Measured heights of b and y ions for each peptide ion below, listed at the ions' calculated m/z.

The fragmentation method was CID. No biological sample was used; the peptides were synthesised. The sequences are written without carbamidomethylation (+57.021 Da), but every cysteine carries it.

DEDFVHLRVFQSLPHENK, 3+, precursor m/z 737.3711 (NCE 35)
245.077		12 (b2)
261.156		7 (y2)
312.659		3 (y5²⁺)
360.104		20 (b3)
369.201		2 (y6²⁺)
372.153		4 (b6²⁺)
390.198		5 (y3)
412.717		2 (y7²⁺)
476.746		5 (y8²⁺)
507.172		26 (b4)
527.257		11 (y4)
550.280		2 (y9²⁺)
556.280		19 (b9²⁺)
599.814		1 (y10²⁺)
606.241		32 (b5)
624.310		75 (y5)
629.814		21 (b10²⁺)
677.865		32 (y11²⁺)
693.844		100 (b11²⁺)
743.299		6 (b6)
793.902		28 (b13²⁺)
802.936		81 (y13²⁺)
824.426		17 (y7)
842.428		11 (b14²⁺)
852.471		47 (y14²⁺)
856.384		15 (b7)
910.958		22 (b15²⁺)
926.005		40 (y15²⁺)
952.485		7 (y8)
975.479		38 (b16²⁺)
983.518		33 (y16²⁺)
1012.485		9 (b8)
1032.500		22 (b17²⁺)
1048.040		33 (y17²⁺)
1099.553		4 (y9)
1111.553		4 (b9)
1198.621		5 (y10)
1258.621		3 (b10)
1473.712		1 (b12)
1586.796		2 (b13)

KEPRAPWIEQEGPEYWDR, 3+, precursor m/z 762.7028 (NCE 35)
258.145		2 (b2)
290.146		2 (y2)
433.238		7 (b7²⁺)
461.706		2 (y7²⁺)
476.225		13 (y3)
489.780		8 (b8²⁺)
511.299		2 (b4)
526.228		1 (y8²⁺)
554.301		13 (b9²⁺)
582.336		4 (b5)
590.257		2 (y9²⁺)
618.330		14 (b10²⁺)
639.289		12 (y4)
654.778		1 (y10²⁺)
682.852		20 (b11²⁺)
711.362		21 (b12²⁺)
768.331		2 (y5)
824.410		7 (b14²⁺)
852.886		2 (y13²⁺)
865.384		32 (y6)
888.405		2 (y14²⁺)
905.942		4 (b15²⁺)
922.405		48 (y7)
966.455		2 (y15²⁺)
978.552		14 (b8)
998.981		2 (b16²⁺)
1014.982		100 (y16²⁺)
1051.448		16 (y8)
1056.495		16 (b17²⁺)
1079.503		17 (y17²⁺)
1107.595		13 (b9)
1179.506		7 (y9)
1235.653		2 (b10)
1308.549		6 (y10)
1364.696		1 (b11)
1421.717		2 (b12)

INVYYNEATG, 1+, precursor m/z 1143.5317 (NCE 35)
377.167		2 (y4)
490.266		3 (b4)
491.210		3 (y5)
653.329		15 (b5)
654.273		18 (y6)
767.372		15 (b6)
817.336		15 (y7)
896.415		63 (b7)
916.405		10 (y8)
967.452		100 (b8)
1068.500		94 (b9)

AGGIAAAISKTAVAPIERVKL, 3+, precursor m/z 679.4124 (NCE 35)
260.197		3 (y2)
299.171		4 (b4)
370.208		5 (b5)
427.777		27 (y7²⁺)
441.246		9 (b6)
463.295		13 (y8²⁺)
471.274		5 (b11²⁺)
506.793		6 (b12²⁺)
512.283		12 (b7)
515.366		5 (y4)
548.348		3 (y10²⁺)
556.327		15 (b13²⁺)
591.846		6 (b14²⁺)
598.872		4 (y11²⁺)
625.367		11 (b8)
640.372		2 (b15²⁺)
644.409		9 (y5)
662.919		3 (y12²⁺)
696.914		1 (b16²⁺)
706.435		12 (y13²⁺)
712.399		3 (b9)
757.493		6 (y6)
762.977		24 (y14²⁺)
798.496		36 (y15²⁺)
834.014		53 (y16²⁺)
839.486		4 (b18²⁺)
840.494		3 (b10)
854.546		76 (y7)
869.533		100 (y17²⁺)
889.020		10 (b19²⁺)
925.583		19 (y8)
941.541		4 (b11)
953.068		4 (b20²⁺)
954.586		4 (y19²⁺)
983.096		1 (y20²⁺)
1012.579		11 (b12)
1024.651		7 (y9)
1111.647		11 (b13)
1182.684		14 (b14)

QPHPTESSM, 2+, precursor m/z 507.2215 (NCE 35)
150.058		71 (y1)
237.090		100 (y2)
324.122		57 (y3)
363.178		14 (b3)
432.696		43 (b8²⁺)
453.165		14 (y4)
651.265		43 (y6)
690.321		29 (b6)
777.353		57 (b7)
864.385		100 (b8)

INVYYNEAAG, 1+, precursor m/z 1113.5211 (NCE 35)
461.199		3 (y5)
624.262		7 (y6)
653.329		7 (b5)
767.372		4 (b6)
787.326		7 (y7)
886.394		5 (y8)
896.415		23 (b7)
967.452		48 (b8)
1038.489		100 (b9)

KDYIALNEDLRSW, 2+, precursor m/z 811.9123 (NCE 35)
244.129		5 (b2)
292.129		2 (y2)
403.196		2 (y6²⁺)
407.193		7 (b3)
448.230		13 (y3)
460.217		2 (y7²⁺)
474.245		4 (b8²⁺)
516.759		2 (y8²⁺)
520.277		13 (b4)
552.278		4 (y9²⁺)
561.314		100 (y4)
588.301		3 (b10²⁺)
591.314		16 (b5)
608.820		6 (y10²⁺)
666.351		39 (b11²⁺)
676.341		27 (y5)
690.351		10 (y11²⁺)
704.398		24 (b6)
709.867		63 (b12²⁺)
747.865		10 (y12²⁺)
805.384		4 (y6)
818.441		4 (b7)
919.427		65 (y7)
947.483		9 (b8)
1032.511		54 (y8)
1062.510		75 (b9)
1103.548		85 (y9)
1175.594		12 (b10)
1216.632		17 (y10)
1331.695		3 (b11)
1379.695		21 (y11)
1418.727		3 (b12)
1494.722		18 (y12)

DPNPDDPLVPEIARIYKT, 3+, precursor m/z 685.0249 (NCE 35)
213.087		2 (b2)
327.130		2 (b3)
411.224		1 (y3)
424.183		2 (b4)
539.210		4 (b5)
545.816		18 (y9²⁺)
654.237		10 (b6)
700.419		24 (y12²⁺)
751.289		6 (b7)
757.932		11 (y13²⁺)
765.383		3 (b14²⁺)
815.446		9 (y14²⁺)
821.925		2 (b15²⁺)
864.373		100 (b8)
903.457		5 (b16²⁺)
920.994		18 (y16²⁺)
963.442		6 (b9)
967.505		3 (b17²⁺)
969.520		3 (y17²⁺)
1090.625		10 (y9)

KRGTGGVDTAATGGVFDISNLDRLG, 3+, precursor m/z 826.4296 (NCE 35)
328.696		2 (b7²⁺)
345.224		10 (y3)
386.209		7 (b8²⁺)
436.733		2 (b9²⁺)
460.251		16 (y4)
472.251		7 (b10²⁺)
500.294		5 (b5)
501.764		2 (y9²⁺)
507.770		12 (b11²⁺)
557.315		5 (b6)
558.294		19 (b12²⁺)
573.336		9 (y5)
575.299		7 (y10²⁺)
586.805		12 (b13²⁺)
615.315		26 (b14²⁺)
624.833		3 (y11²⁺)
653.344		2 (y12²⁺)
656.384		21 (b7)
664.849		100 (b15²⁺)
681.854		3 (y13²⁺)
687.378		26 (y6)
732.378		12 (y14²⁺)
738.384		53 (b16²⁺)
767.897		3 (y15²⁺)
771.411		21 (b8)
774.410		71 (y7)
795.897		93 (b17²⁺)
803.415		10 (y16²⁺)
852.439		52 (b18²⁺)
853.939		17 (y17²⁺)
872.458		3 (b9)
887.495		40 (y8)
895.955		29 (b19²⁺)
911.453		3 (y18²⁺)
943.496		10 (b10)
952.977		9 (b20²⁺)
1002.521		38 (y9)
1009.519		29 (b21²⁺)
1014.533		12 (b11)
1067.032		26 (b22²⁺)
1068.532		10 (y22²⁺)
1115.580		5 (b12)
1145.083		10 (b23²⁺)
1149.590		71 (y10)
1172.602		5 (b13)
1175.093		7 (y24²⁺)
1229.623		3 (b14)
1248.658		9 (y11)
1305.680		10 (y12)
1328.692		7 (b15)
1362.701		14 (y13)
1463.749		7 (y14)
1534.786		3 (y15)

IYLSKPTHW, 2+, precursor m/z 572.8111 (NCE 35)
205.097		7 (y1)
277.155		59 (b2)
334.679		2 (y5²⁺)
342.156		8 (y2)
378.195		3 (y6²⁺)
390.239		12 (b3)
434.737		60 (y7²⁺)
443.204		2 (y3)
470.766		27 (b8²⁺)
477.271		8 (b4)
516.269		57 (y8²⁺)
540.257		42 (y4)
605.366		4 (b5)
668.352		17 (y5)
702.419		1 (b6)
755.383		70 (y6)
803.466		4 (b7)
868.468		100 (y7)
940.525		21 (b8)
1031.531		6 (y8)

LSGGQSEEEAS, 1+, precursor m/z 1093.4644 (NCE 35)
443.225		3 (b5)
530.257		1 (b6)
651.247		1 (y6)
659.299		15 (b7)
779.305		1 (y7)
788.342		26 (b8)
836.327		2 (y8)
893.348		19 (y9)
917.385		50 (b9)
980.380		3 (y10)
988.422		100 (b10)

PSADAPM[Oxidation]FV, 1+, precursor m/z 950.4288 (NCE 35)
371.156		2 (b4)
412.190		2 (y3)
442.193		6 (b5)
509.243		100 (y4)
539.246		2 (b6)
580.280		21 (y5)
686.281		5 (b7)
695.307		3 (y6)
766.344		6 (y7)
833.350		35 (b8)
853.376		1 (y8)

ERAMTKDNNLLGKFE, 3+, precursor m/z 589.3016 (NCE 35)
212.116		1 (y3²⁺)
240.626		3 (y4²⁺)
244.618		10 (b4²⁺)
286.151		9 (b2)
295.129		37 (y2)
297.168		3 (y5²⁺)
353.710		3 (y6²⁺)
357.188		3 (b3)
359.189		4 (b6²⁺)
416.703		17 (b7²⁺)
423.224		13 (y3)
467.753		6 (y8²⁺)
473.724		23 (b8²⁺)
480.245		44 (y4)
488.229		27 (b4)
525.267		33 (y9²⁺)
530.746		70 (b9²⁺)
593.329		9 (y5)
643.830		16 (b11²⁺)
672.340		30 (b12²⁺)
705.358		17 (y12²⁺)
706.413		23 (y6)
717.371		26 (b6)
736.388		69 (b13²⁺)
740.877		14 (y13²⁺)
809.922		100 (b14²⁺)
818.927		19 (y14²⁺)
820.456		10 (y7)
832.398		14 (b7)
934.499		10 (y8)
946.441		4 (b8)
1049.526		6 (y9)
1060.484		3 (b9)

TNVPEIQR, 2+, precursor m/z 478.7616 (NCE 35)
175.119		2 (y1)
216.098		42 (b2)
303.178		2 (y2)
315.166		43 (b3)
321.682		2 (y5²⁺)
371.216		6 (y6²⁺)
416.262		2 (y3)
545.304		2 (y4)
642.357		100 (y5)
741.425		14 (y6)
782.404		1 (b7)